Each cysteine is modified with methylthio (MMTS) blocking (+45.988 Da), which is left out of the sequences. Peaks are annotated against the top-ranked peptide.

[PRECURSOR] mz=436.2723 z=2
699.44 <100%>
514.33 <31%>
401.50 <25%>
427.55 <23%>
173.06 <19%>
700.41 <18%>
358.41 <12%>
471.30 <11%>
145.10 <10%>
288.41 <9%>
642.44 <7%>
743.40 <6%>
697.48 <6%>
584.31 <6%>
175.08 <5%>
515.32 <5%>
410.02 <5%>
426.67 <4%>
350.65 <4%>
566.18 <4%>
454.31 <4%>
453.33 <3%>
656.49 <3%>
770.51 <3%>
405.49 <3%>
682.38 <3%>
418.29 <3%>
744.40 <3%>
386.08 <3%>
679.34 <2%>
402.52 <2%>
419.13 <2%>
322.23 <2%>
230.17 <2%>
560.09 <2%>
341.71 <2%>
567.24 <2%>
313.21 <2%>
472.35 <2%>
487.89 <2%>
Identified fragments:
| m/z | ion |
|---|---|
| 175.08 | y1 |
| 288.41 | y2 |
| 401.50 | y3 |
| 514.33 | y4 |
| 642.44 | y5 |
| 699.44 | y6 |
| 770.51 | y7 |
| 173.06 | b2 |
| 230.17 | b3 |
| 471.30 | b5 |
| 584.31 | b6 |
| 697.48 | b7 |
| 682.38 | y6-NH3 |
| 453.33 | b5-H2O |
| 454.31 | b5-NH3 |
| 679.34 | b7-H2O |
| 145.10 | a2 |
| 427.55 | prec-H2O^2 |
| 402.52 | y3 M+1 |
| 472.35 | b5 M+1 |
| 515.32 | y4 M+1 |
| 700.41 | y6 M+1 |
Candidate sequences:
1) TAGQILLR (99%)
Modified residues: none
Formula: C38H70N12O11
Calculated monoisotopic mass: 870.5287 Da
Mass error: +1.5 ppm
Explained intensity: 82%
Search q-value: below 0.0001
Observed mass: 870.530 Da
Residues whose order the peaks leave open: none

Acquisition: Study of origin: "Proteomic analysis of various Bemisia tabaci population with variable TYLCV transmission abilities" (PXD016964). Taxonomy: Bemisia tabaci. Sample details: material: whole adult insects; medium: cotton seedlings. The enzyme used for digestion was trypsin. Analysis was carried out on LTQ Orbitrap Velos. Low-resolution MS/MS; allow 0.5 m/z on fragment masses.